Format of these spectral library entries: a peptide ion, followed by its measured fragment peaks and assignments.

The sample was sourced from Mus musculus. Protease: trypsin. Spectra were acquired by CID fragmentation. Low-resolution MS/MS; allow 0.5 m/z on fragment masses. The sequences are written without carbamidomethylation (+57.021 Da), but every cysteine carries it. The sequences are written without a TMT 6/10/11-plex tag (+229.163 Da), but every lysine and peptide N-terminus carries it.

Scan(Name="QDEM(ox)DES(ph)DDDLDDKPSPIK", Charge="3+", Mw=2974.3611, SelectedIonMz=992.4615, ms2=[(376.2, 5, "y1"), (473.2, 6, "b2"), (564.4, 66, "y6 2+"), (586.3, 3, "y3"), (602.1, 2, "b3"), (621.9, 13, "y7 2+"), (673.3, 3, "y4"), (736.0, 18, "y9 2+"), (770.3, 10, "y5"), (771.4, 3, "y5 isotope"), (793.5, 16, "y10 2+"), (800.2, 5), (851.1, 12, "y11 2+"), (864.1, 8, "b5"), (908.5, 6, "y12 2+"), (926.4, 2), (927.3, 2), (929.2, 2), (932.6, 12), (934.4, 4), (936.1, 2), (938.5, 100), (939.5, 3), (940.2, 3), (943.0, 7, "y13-H3PO4 2+"), (943.8, 4), (944.8, 3), (945.5, 2), (947.6, 3), (965.2, 5), (966.0, 2), (970.0, 3), (971.2, 34), (980.6, 2), (998.6, 5), (1007.2, 5), (1008.0, 4), (1054.6, 7, "b14-H3PO4 2+"), (1056.1, 2), (1071.9, 3), (1098.8, 3), (1103.5, 4), (1177.3, 2, "b8-H3PO4"), (1198.6, 6), (1201.1, 3), (1203.1, 3, "y17-H3PO4 2+"), (1243.0, 2), (1260.7, 3, "y18-H3PO4 2+"), (1275.0, 2), (1300.8, 2), (1343.3, 2), (1360.5, 3), (1390.3, 2, "b9"), (1407.4, 3, "b10-H3PO4"), (1505.5, 2, "b10"), (1618.5, 2, "b11"), (1635.5, 2, "b12-H3PO4"), (1636.5, 2, "b12-H3PO4 isotope"), (1686.6, 3), (1733.4, 3, "b12"), (1750.5, 5, "b13-H3PO4"), (1751.5, 3, "b13-H3PO4 isotope"), (1848.3, 4), (1849.3, 2)])
Est. probability: 99%

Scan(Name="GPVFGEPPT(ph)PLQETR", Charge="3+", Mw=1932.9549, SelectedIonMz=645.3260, ms2=[(230.2, 1), (372.3, 2), (376.2, 6), (377.2, 2), (405.3, 3), (408.6, 2), (413.6, 3, "y7-H3PO4 2+"), (483.2, 4, "b3"), (510.7, 10, "y9-H3PO4 2+"), (513.0, 2), (532.1, 3), (533.3, 2), (543.2, 2), (547.2, 2, "b9-H3PO4 2+"), (558.3, 2), (559.8, 100, "y9 2+"), (561.1, 3), (563.5, 1), (565.2, 2), (569.2, 2), (570.3, 2), (573.9, 2), (576.2, 1), (578.5, 2), (579.5, 2), (581.0, 1), (584.1, 2), (585.1, 2), (586.0, 2), (587.4, 4), (593.3, 2), (594.8, 1), (596.3, 7), (600.2, 2), (601.1, 2), (602.0, 2), (603.0, 2), (606.6, 4), (617.2, 3), (620.9, 4), (622.3, 3), (623.4, 9), (624.4, 2), (627.1, 10), (628.3, 5), (630.2, 4, "b4"), (631.1, 3), (633.4, 5), (634.3, 2), (636.1, 5), (636.9, 3), (670.2, 1), (687.1, 2), (691.1, 1), (726.3, 1), (743.3, 3, "y6"), (779.6, 10), (815.5, 3), (816.3, 45, "b6"), (817.3, 11, "b6 isotope"), (850.0, 1), (880.5, 5, "b14 2+"), (1021.3, 3, "y8"), (1118.3, 2, "y9")])
Est. probability: 99%